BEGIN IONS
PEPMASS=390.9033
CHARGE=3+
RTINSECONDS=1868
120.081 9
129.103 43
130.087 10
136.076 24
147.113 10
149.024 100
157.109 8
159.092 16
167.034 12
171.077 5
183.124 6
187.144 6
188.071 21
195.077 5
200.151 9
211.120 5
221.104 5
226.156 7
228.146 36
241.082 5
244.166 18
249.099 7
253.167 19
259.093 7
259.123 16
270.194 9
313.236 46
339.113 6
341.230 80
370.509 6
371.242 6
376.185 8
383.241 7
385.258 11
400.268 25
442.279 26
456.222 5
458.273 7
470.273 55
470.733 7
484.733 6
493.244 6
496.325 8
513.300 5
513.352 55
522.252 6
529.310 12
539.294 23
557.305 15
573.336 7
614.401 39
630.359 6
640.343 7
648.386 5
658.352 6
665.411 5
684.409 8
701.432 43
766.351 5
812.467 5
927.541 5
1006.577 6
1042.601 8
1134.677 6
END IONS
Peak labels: 129.103 is y1-H2O, 130.087 is y1-NH3, 147.113 is y1, 226.156 is y2-H2O, 244.166 is y2, 371.242 is a3, 442.279 is a4, 458.273 is int(SKKN), 470.273 is b4, 529.310 is a5, 539.294 is b5-H2O, 557.305 is b5, 614.401 is y5, 684.409 is y6-NH3, 701.432 is y6, 927.541 is b8, 1006.577 is b9-H2O
Best hit: RELASKKNPK
Posterior probability: 0.85
Calculated mass: 1169.6881 Da; Bond coverage: 4 of 9; Organism: Homo sapiens; Measured neutral mass: 1169.688 Da; Residues whose order the peaks leave open: R1-A4, K6-N8

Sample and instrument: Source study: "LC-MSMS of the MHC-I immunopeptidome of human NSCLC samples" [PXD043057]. The sample was sourced from Homo sapiens. Experimental condition: material: lung tumor tissue; clinical group: non-small cell lung carcinoma; extract: MHC class I immunoprecipitation (W6/32), eluted peptides. A protease was not used on the sample before the peptides were measured. For these measurements the instrument was orbitrap.